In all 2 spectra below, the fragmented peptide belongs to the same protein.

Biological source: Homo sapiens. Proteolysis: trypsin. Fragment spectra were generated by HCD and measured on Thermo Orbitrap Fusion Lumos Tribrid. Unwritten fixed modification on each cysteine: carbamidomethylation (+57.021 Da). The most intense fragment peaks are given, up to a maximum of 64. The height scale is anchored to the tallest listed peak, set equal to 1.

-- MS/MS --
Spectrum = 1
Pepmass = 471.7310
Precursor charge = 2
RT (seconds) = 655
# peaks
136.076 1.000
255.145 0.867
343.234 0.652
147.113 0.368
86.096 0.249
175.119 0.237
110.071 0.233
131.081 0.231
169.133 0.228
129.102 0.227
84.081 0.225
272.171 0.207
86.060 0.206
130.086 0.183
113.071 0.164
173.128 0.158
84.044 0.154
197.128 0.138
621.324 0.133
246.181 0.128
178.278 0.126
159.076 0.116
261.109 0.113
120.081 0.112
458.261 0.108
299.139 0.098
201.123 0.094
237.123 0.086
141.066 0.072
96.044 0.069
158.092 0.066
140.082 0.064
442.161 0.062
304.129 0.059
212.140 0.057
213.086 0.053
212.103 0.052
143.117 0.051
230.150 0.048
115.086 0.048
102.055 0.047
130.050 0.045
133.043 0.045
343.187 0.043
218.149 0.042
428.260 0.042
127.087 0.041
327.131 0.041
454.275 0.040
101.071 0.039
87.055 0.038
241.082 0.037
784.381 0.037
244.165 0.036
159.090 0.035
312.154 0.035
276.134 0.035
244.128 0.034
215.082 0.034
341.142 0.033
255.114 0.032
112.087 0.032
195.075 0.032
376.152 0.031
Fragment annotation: 147.113 is y1 +K | 246.181 is y2 +V | 343.234 is y3 +P | 458.261 is y4 +D | 621.324 is y5 +Y | 784.381 is y6 +Y | 159.076 is b2 +GT | 129.102 is y1-18 | 130.086 is y1-17 | 141.066 is b2-18 | 304.129 is b3-18 | 131.081 is a2 | 312.154 is DPV internal | 376.152 is YDP internal | 442.161 is YYD internal | 84.081 is imm K-17 | 136.076 is imm Y
Top candidate: GTYYDPVK (0.99)

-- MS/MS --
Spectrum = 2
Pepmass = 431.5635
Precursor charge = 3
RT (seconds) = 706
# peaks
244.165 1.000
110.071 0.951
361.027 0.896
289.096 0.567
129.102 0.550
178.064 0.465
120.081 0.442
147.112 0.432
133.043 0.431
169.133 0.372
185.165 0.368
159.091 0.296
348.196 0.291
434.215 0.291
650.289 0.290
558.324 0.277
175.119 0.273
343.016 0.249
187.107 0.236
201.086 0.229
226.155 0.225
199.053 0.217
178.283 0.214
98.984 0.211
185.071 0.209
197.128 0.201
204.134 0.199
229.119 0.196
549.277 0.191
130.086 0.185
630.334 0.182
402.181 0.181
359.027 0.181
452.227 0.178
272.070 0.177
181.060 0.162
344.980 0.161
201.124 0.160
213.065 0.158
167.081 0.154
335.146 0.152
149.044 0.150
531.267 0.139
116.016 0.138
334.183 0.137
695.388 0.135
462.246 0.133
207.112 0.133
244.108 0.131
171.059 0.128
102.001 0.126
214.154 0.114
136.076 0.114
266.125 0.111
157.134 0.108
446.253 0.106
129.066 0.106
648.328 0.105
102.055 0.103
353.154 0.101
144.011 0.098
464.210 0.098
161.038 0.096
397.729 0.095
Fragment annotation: 147.112 is y1 +K | 244.165 is y2 +P | 558.324 is y6 | 695.388 is y7 +H | 348.196 is y7^2 | 397.729 is y8^2 +V | 446.253 is y9^2 +P | 289.096 is b2 +CQ | 402.181 is b3 +I | 129.102 is y1-18 | 130.086 is y1-17 | 226.155 is y2-18 | 272.070 is b2-17 | 133.043 is a1 | 266.125 is HGA internal | 353.154 is HGAS internal | 462.246 is PVHGA internal | 549.277 is PVHGAS internal | 110.071 is imm H
Top candidate: CQIPVHGASVPK (0.99)

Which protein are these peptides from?
Latent-transforming growth factor beta-binding protein 1 (LTBP1, Q14766).